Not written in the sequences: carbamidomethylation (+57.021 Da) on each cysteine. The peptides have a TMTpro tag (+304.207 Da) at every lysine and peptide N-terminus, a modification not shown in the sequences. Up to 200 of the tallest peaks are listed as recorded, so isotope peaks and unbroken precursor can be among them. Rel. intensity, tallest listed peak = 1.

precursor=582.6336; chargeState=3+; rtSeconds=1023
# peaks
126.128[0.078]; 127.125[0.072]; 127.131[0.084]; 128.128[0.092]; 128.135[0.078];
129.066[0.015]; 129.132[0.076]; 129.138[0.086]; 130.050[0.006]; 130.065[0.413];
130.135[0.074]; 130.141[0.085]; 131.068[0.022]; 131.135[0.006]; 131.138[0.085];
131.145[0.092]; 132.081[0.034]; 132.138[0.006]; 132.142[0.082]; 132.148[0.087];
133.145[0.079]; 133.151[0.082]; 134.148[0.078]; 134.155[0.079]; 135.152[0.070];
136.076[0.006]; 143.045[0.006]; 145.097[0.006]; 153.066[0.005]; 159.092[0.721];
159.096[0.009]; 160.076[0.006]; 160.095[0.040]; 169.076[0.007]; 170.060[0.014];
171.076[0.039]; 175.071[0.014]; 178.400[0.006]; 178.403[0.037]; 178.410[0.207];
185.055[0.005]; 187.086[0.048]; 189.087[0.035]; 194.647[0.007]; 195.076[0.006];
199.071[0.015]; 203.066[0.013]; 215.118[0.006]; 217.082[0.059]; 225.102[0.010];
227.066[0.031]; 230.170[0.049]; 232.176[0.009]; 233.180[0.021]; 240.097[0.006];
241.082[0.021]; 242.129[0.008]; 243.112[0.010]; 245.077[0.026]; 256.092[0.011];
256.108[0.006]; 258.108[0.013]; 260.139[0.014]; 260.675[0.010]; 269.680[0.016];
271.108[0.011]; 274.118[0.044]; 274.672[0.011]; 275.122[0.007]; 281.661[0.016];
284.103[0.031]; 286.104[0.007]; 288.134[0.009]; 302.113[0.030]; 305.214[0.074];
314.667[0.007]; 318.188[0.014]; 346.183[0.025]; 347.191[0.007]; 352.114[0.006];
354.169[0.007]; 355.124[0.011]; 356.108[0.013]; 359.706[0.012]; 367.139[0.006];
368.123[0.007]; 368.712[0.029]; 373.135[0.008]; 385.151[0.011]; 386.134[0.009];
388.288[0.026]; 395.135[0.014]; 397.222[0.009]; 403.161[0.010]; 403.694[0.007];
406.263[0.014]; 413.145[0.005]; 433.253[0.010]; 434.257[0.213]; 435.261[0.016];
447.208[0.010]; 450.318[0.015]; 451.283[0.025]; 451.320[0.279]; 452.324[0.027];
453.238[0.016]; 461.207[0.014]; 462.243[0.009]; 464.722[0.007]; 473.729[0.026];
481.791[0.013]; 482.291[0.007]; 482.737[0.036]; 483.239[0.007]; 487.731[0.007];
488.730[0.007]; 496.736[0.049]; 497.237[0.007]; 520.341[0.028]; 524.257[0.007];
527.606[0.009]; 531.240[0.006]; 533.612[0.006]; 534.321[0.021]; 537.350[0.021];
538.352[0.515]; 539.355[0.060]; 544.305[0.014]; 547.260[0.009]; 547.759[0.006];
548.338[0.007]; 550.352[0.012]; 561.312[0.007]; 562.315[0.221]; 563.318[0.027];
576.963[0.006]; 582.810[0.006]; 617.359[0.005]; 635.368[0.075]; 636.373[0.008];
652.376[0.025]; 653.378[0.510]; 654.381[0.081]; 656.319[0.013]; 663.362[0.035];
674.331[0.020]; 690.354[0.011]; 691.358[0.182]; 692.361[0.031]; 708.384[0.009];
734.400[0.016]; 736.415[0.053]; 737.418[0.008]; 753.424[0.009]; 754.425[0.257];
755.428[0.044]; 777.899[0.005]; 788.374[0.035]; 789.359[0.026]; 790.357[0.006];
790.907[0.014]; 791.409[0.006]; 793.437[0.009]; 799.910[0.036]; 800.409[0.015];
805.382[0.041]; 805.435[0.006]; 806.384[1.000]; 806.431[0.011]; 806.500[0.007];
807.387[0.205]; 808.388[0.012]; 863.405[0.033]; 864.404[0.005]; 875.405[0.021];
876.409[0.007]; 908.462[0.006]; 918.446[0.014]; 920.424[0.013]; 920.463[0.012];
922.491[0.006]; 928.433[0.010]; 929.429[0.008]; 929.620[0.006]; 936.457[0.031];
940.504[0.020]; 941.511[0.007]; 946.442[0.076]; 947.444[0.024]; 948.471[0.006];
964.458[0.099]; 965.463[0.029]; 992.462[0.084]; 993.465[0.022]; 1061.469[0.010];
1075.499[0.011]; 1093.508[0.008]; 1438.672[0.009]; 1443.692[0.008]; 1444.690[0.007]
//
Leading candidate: EQEDWTDSK
Est. probability: 99%
PTMs: only the fixed ones
Molecular formula: C63[13C]14H118N14[15N]4O27
Calculated mass: 1744.8765 Da
Mass error: +1.4 ppm
Matched intensity: 75%
Species: Homo sapiens
Observed mass: 1744.879 Da
Residues the ladder does not order: none
Identified fragments: 451.320 = y1, 538.352 = y2, 269.680 = y2++, 653.378 = y3, 754.425 = y4, 940.504 = y5, 434.257 = b1, 562.315 = b2, 691.358 = b3, 806.384 = b4, 992.462 = b5, 1093.508 = b6, 520.341 = y2-H2O, 260.675 = y2-H2O++, 635.368 = y3-H2O, 318.188 = y3-H2O++, 736.415 = y4-H2O, 368.712 = y4-H2O++, 922.491 = y5-H2O, 462.243 = y5-NH3++, 544.305 = b2-H2O, 674.331 = b3-NH3, 788.374 = b4-H2O, 789.359 = b4-NH3, 1075.499 = b6-H2O, 406.263 = a1, 534.321 = a2, 663.362 = a3, 175.071 = int(DS-CO), 185.055 = int(DS-H2O), 189.087 = int(TD-CO), 199.071 = int(TD-H2O), 203.066 = int(DS), 217.082 = int(TD), 227.066 = int(ED-H2O), 240.097 = int(QE-H2O), 245.077 = int(ED), 258.108 = int(QE), 260.139 = int(WT-CO), 274.118 = int(DW-CO), 288.134 = int(WT), 302.113 = int(DW), 355.124 = int(QED-H2O), 373.135 = int(QED), 385.151 = int(DWT-H2O), 403.161 = int(DWT), 159.092 = imm. W, 305.214 = tag ion, 126.128 = tag reporter, 127.125 = tag reporter, 127.131 = tag reporter, 128.128 = tag reporter, 128.135 = tag reporter, 129.132 = tag reporter, 129.138 = tag reporter, 130.135 = tag reporter, 130.141 = tag reporter, 131.135 = tag reporter, 131.138 = tag reporter, 131.145 = tag reporter, 132.138 = tag reporter, 132.142 = tag reporter, 132.148 = tag reporter, 133.145 = tag reporter, 133.151 = tag reporter, 134.148 = tag reporter, 134.155 = tag reporter, 135.152 = tag reporter, 160.095 = imm. W 13C, 275.122 = int(DW-CO) 13C, 435.261 = b1 13C, 452.324 = y1 13C, 539.355 = y2 13C, 563.318 = b2 13C, 636.373 = y3-H2O 13C, 654.381 = y3 13C, 692.361 = b3 13C, 737.418 = y4-H2O 13C, 755.428 = y4 13C, 790.357 = b4-NH3 13C, 807.387 = b4 13C, 808.388 = b4 13C2, 941.511 = y5 13C, 993.465 = b5 13C

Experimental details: The sample was prepared from Homo sapiens. Sample conditions: strain: HCT116; material: cell lysate; extract: soluble fraction after 48-58 °C heat gradient; multiplexed treatments: water control, O-acetyl-ADP-ribose, ADP-ribose, nicotinamide, NAD, AMP (1 mM each). The peptides result from digestion with trypsin. Peptides were fragmented with HCD and the spectra were recorded on Orbitrap Fusion Lumos.